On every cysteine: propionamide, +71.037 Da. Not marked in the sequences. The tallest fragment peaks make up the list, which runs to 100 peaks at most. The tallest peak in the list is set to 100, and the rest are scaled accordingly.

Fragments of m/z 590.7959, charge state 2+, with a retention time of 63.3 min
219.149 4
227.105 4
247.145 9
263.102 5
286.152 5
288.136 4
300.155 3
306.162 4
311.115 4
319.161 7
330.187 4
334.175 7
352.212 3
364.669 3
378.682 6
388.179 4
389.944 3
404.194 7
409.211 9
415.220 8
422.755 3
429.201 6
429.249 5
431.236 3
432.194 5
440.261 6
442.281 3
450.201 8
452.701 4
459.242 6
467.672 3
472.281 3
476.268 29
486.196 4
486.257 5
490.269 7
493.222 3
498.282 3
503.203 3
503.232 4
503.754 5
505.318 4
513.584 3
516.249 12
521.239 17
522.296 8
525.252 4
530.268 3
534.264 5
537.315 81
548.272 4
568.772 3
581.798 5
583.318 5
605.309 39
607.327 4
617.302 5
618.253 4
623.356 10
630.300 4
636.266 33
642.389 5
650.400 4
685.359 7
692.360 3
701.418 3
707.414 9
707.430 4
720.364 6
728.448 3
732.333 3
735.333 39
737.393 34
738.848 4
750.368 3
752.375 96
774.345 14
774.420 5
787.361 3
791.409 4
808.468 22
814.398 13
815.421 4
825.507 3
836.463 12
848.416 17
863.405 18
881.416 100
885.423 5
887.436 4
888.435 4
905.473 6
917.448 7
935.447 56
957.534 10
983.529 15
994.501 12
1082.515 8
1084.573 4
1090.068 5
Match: GEIEFEGLMR (0.90)
Modified residues: none
Theoretical neutral mass: 1179.5594 Da
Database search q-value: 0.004
Labelled peaks:
- 300.155: b(3)
- 306.162: y(2)
- 429.201: b(4)
- 459.242: y(4)-NH3
- 476.268: y(4)
- 605.309: y(5)
- 752.375: y(6)
- 863.405: y(7)-H2O
- 881.416: y(7)
- 994.501: y(8)

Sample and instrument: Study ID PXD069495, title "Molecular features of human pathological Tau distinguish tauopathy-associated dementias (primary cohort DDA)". The sample comes from Homo sapiens. Recorded for this sample: material: cerebral cortex; clinical group: chronic traumatic encephalopathy; extract: sarkosyl-insoluble fraction. Proteolytic enzyme: trypsin. Acquisition instrument: timsTOF Pro.